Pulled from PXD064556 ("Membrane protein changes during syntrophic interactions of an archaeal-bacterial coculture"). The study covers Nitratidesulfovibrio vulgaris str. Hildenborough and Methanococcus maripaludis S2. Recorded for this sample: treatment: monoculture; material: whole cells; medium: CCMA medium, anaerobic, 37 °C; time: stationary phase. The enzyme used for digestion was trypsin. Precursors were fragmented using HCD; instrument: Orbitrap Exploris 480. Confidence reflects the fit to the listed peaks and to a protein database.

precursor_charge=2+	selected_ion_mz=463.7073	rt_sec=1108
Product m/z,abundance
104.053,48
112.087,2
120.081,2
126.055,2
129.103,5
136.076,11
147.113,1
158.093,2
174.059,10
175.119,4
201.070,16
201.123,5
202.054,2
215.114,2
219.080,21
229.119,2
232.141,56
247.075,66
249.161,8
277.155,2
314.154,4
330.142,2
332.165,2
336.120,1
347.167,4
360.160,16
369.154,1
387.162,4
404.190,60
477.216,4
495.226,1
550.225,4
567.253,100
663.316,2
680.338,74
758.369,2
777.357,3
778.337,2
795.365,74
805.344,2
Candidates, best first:
1. MDLYGDGR [99%]
Formula: C38H59N11O14S; Monoisotopic mass: 925.3964 Da; Mass error: +4.0 ppm; Intensity explained: 92%; Source protein: Conserved hypothetical archaeal protein with 2 CBS domains (MMP0407, Q6M064); Protein positions: 98-105; Taxon: Methanococcus maripaludis; Neutral mass: 925.400 Da; Order not fixed by the main ion series: none
Labelled peaks: 567.253 y5, 795.365 y7, 680.338 y6, 247.075 b2, 404.190 y4, 232.141 y2, 104.053 M immonium, 219.080 a2, 360.160 b3, 136.076 Y immonium, 249.161 LY-CO internal, 201.123 DL-CO internal, 347.167 y3, 175.119 y1, 387.162 y4-NH3, 550.225 y5-NH3, 777.357 y7-H2O, 215.114 y2-NH3, 229.119 DL internal, 158.093 y1-NH3, 663.316 y6-NH3, 332.165 a3, 330.142 y3-NH3, 778.337 y7-NH3, 277.155 LY internal, 112.087 R-NH3 immonium, 336.120 YGD internal